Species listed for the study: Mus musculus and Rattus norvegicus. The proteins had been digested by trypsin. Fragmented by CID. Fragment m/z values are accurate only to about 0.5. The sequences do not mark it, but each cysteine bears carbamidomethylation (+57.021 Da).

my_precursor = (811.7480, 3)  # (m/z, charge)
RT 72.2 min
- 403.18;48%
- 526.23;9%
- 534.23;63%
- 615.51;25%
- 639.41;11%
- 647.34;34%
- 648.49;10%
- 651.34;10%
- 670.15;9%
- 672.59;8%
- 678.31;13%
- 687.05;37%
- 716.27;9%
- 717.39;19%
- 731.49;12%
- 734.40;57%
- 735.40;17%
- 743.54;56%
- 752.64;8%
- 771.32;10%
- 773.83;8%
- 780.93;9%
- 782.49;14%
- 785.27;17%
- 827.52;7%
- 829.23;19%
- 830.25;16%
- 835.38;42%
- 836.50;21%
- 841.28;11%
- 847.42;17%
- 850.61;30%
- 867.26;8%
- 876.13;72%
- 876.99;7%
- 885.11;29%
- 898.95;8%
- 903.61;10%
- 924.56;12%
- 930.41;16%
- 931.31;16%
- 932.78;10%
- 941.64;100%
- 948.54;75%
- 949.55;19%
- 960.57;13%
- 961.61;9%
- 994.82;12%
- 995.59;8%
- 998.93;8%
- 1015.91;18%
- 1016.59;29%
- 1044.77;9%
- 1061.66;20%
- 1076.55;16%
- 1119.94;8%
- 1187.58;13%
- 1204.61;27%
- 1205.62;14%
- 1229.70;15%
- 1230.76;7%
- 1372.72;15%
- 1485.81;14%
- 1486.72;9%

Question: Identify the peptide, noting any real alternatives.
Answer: GTGENQFLTQQPAIITSIMGNGR (confidence 99%)

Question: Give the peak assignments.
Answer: 403.18 is y4; 534.23 is y5; 615.51 is y12 2+; 647.34 is y6; 648.49 is y6 13C; 651.34 is b12 2+; 687.05 is b13 2+; 717.39 is y7-NH3 or b7-NH3; 734.40 is y7; 735.40 is y7 13C; 743.54 is y14 2+ or b14 2+; 835.38 is y8; 836.50 is y8 13C; 847.42 is b8; 850.61 is y16 2+ or b16 2+; 885.11 is b17-H2O 2+; 941.64 is b18-H2O 2+; 948.54 is y9; 949.55 is y9 13C; 1015.91 is b19 2+; 1044.77 is b20 2+; 1061.66 is y10; 1076.55 is b10; 1187.58 is b11-NH3; 1204.61 is b11; 1205.62 is b11 13C; 1229.70 is y12; 1230.76 is y12 13C; 1372.72 is b13; 1485.81 is y14 or b14

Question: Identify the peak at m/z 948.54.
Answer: m/z 948.54 is assigned as y9, that is, the last 9 residues (ITSIMGNGR), charge 1+.

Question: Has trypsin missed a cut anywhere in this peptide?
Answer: No missed cleavages.

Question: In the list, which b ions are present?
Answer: b8, b10, b11, b12, b13, b19 and b20.